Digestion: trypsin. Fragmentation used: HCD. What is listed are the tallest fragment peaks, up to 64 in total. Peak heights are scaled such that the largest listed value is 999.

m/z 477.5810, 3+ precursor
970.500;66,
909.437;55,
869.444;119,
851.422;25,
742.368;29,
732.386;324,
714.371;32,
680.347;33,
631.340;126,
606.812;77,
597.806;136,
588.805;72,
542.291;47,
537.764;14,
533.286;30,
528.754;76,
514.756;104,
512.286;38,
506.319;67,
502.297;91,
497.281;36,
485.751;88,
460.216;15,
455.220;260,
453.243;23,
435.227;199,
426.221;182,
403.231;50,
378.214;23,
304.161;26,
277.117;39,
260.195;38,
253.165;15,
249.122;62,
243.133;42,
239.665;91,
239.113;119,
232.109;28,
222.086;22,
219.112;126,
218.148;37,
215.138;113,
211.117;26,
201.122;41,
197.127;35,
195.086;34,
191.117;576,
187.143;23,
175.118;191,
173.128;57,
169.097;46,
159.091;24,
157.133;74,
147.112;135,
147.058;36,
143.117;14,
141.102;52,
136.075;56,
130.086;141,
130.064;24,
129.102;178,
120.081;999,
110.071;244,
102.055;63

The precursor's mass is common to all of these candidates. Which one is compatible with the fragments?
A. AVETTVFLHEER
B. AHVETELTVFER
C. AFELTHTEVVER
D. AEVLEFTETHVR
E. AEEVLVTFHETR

C

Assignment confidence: 99%
Fragment assignments: 175.118 (y(1)), 304.161 (y(2)), 403.231 (y(3)), 502.297 (y(4)), 631.340 (y(5)), 732.386 (y(6)), 869.444 (y(7)), 435.227 (y(7)^2), 970.500 (y(8)), 485.751 (y(8)^2), 542.291 (y(9)^2), 606.812 (y(10)^2), 680.347 (y(11)^2), 219.112 (b(2)), 514.756 (b(9)^2), 714.371 (y(6)-H2O), 426.221 (y(7)-H2O^2), 533.286 (y(9)-H2O^2), 597.806 (y(10)-H2O^2), 191.117 (a(2)), 187.143 (int LT-CO), 197.127 (int LT-H2O), 211.117 (int TH-CO), 215.138 (int LT), 239.113 (int TH), 243.133 (int EL), 249.122 (int FE-CO), 277.117 (int FE), 453.243 (int LTHT), 102.055 (imm. E), 110.071 (imm. H), 120.081 (imm. F)